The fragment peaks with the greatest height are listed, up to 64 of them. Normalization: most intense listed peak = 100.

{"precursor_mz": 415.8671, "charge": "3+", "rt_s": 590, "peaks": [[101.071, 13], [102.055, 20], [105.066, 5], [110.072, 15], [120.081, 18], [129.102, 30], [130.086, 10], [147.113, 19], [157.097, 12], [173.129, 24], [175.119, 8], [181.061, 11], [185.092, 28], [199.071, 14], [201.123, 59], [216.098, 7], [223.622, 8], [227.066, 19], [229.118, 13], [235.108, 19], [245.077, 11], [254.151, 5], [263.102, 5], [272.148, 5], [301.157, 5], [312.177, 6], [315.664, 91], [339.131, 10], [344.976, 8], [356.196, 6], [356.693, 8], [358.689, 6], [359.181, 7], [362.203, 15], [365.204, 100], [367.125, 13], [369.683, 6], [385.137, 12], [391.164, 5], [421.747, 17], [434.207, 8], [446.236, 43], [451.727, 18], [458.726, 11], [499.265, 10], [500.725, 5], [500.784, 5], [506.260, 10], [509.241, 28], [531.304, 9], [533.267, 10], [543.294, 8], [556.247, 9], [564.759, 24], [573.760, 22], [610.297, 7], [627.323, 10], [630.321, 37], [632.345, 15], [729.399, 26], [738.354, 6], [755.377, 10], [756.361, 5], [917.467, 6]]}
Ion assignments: 101.071 is Q immonium | 102.055 is E immonium | 110.072 is H immonium | 120.081 is F immonium | 129.102 is y1-H2O | 130.086 is y1-NH3 | 147.113 is y1 | 201.123 is a2 | 229.118 is b2 | 362.203 is y3 | 369.683 is y6-NH3++ | 391.164 is internal DFQ | 451.727 is y7++ | 499.265 is y4 | 500.725 is y8-NH3++ | 509.241 is y8++ | 564.759 is y9-H2O++ | 573.760 is y9++ | 610.297 is y5-NH3 | 627.323 is y5 | 738.354 is y6-NH3 | 755.377 is y6
Likeliest peptide: VEDFQQHSQK (prob. 99%)
PTMs: none | Chemical formula: C53H80N16O19 | Theoretical neutral mass: 1244.5786 Da | Precursor mass error: +0.7 ppm | Explained intensity: 35% | Backbone bonds with an ion: 8 of 9 | Source protein: Lysine-specific demethylase 5B (KDM5B, Q9UGL1) | Location: 869-878 | Protein's organism: Homo sapiens | Order not fixed by the main ion series: S8-Q9

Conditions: The origin of the sample is Homo sapiens. Protease: trypsin. Peptide fragmentation: HCD.